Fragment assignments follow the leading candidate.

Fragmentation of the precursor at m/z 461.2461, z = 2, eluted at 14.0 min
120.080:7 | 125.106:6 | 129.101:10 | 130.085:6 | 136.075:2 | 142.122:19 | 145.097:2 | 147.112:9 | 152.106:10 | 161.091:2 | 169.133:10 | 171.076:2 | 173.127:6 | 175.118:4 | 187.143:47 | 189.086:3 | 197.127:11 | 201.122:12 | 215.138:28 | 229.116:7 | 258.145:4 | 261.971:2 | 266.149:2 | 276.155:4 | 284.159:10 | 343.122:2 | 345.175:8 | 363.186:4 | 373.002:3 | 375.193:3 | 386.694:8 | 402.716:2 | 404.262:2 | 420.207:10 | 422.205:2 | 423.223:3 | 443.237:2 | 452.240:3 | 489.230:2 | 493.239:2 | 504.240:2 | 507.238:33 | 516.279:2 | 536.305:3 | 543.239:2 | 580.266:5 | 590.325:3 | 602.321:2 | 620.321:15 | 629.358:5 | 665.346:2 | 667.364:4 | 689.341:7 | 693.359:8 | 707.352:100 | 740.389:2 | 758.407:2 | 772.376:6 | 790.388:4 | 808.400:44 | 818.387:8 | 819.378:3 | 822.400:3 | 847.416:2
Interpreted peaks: 147.112 is y1 +K; 276.155 is y2 +E; 363.186 is y3 +S; 420.207 is y4 +G; 507.238 is y5 +S; 620.321 is y6 +L; 707.352 is y7 +S; 808.400 is y8 +T; 215.138 is b2 +LT; 129.101 is y1-H2O; 130.085 is y1-NH3; 258.145 is y2-H2O; 345.175 is y3-H2O; 489.230 is y5-H2O; 689.341 is y7-H2O; 790.388 is y8-H2O; 197.127 is b2-H2O; 284.159 is b3-H2O; 187.143 is a2; 452.240 is precursor-H2O^2; 161.091 is int TS-CO; 171.076 is int TS-H2O; 173.127 is int SL-CO; 189.086 is int TS; 201.122 is int SL
First choice: LTSLSGSEK
Match probability: 99%
Source protein: Translational repressor ifet-1 (ifet-1, Q20898)
Position in protein: 189-197
Taxon: Caenorhabditis elegans
Observed mass: 920.478 Da

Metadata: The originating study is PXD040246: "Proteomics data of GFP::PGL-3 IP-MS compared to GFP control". organism=Caenorhabditis elegans. The peptides result from digestion with trypsin. For these measurements the instrument was Orbitrap Exploris 480 and fragmentation was done by HCD.